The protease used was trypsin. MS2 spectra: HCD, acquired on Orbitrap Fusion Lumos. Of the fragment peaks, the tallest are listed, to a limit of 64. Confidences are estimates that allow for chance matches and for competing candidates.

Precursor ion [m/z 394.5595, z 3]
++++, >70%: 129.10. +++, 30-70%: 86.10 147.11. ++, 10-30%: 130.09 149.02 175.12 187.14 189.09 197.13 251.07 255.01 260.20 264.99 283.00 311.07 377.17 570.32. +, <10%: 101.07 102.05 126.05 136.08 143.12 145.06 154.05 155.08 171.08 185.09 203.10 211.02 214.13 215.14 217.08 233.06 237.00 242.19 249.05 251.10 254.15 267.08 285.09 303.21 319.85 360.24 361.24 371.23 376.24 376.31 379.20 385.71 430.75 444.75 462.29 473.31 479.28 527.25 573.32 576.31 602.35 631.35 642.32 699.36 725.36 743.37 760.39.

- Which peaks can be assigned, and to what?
  y1 +R (175.12), y3 +GK (360.24), y5 +SE (576.31), y8++ +GVK (430.75), y9++ +P (479.28), y9+++ (319.85), b4 (379.20), a2 (197.13), immonium L/I (86.10), immonium Q (101.07), immonium E (102.05)

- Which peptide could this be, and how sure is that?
  (-17.03)-QLPGVKSEGKR
P(correct): 0.98